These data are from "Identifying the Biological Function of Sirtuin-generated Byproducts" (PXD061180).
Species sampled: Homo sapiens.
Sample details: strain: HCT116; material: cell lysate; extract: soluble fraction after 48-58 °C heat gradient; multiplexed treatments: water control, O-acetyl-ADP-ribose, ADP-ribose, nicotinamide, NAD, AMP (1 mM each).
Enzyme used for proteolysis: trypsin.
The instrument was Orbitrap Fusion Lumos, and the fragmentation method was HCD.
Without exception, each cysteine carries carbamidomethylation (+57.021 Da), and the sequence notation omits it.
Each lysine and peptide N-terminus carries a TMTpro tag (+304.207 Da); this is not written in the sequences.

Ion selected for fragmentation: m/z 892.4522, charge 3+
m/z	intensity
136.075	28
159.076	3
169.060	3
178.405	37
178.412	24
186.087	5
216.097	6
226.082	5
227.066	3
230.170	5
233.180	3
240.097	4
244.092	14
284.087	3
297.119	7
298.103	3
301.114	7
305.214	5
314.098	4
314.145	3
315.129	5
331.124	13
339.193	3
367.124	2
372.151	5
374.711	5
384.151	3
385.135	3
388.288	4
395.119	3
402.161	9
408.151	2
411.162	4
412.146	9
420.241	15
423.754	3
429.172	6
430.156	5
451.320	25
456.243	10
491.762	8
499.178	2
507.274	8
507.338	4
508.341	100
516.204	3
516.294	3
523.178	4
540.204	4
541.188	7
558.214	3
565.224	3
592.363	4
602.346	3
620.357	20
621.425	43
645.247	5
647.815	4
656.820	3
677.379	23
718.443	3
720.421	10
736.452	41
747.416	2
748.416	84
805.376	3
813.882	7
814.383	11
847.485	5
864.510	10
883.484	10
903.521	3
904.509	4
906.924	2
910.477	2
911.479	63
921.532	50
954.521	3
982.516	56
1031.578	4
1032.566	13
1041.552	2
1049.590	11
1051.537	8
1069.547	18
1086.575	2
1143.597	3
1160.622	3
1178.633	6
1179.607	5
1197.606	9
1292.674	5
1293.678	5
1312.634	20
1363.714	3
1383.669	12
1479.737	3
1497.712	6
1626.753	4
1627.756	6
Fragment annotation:
451.320 → y1
508.341 → y2
621.425 → y3
736.452 → y4
864.510 → y5
921.532 → y6
1049.590 → y7
1178.633 → y8
1292.674 → y9
1363.714 → y10
420.241 → b1
507.274 → b2
620.357 → b3
677.379 → b4
748.416 → b5
911.479 → b6
982.516 → b7
1069.547 → b8
1197.606 → b9
1312.634 → b10
1383.669 → b11
1497.712 → b12
1626.753 → b13
718.443 → y4-18
847.485 → y5-17
423.754 → y5-18(2+)
903.521 → y6-18
904.509 → y6-17
1031.578 → y7-18
1032.566 → y7-17
516.294 → y7-18(2+)
1160.622 → y8-18
602.346 → b3-18
1051.537 → b8-18
1179.607 → b9-18
592.363 → a3
720.421 → a5
883.484 → a6
954.521 → a7
1041.552 → a8
159.076 → int. AS
186.087 → int. AN
216.097 → int. SQ
244.092 → int. QD
301.114 → int. DAN
314.145 → int. QGQ
315.129 → int. QDA
331.124 → int. SQD
372.151 → int. NEQ
402.161 → int. ASQD
429.172 → int. QDAN
430.156 → int. DANE
136.075 → Imm-Y
305.214 → cleaved tag
1293.678 → y9 13C
1627.756 → b13 13C
Best match: DSLGAYASQDANEQGQDLGK
Estimated confidence: 99%
Alternatives: nothing close
Explained intensity: 78%
Bonds covered: 19 of 19
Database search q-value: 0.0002
Protein: 182 kDa tankyrase-1-binding protein (TNKS1BP1, Q9C0C2)
Protein positions: 892-911
Organism: Homo sapiens
Precursor neutral mass: 2674.335 Da
Order not shown by the fragments: none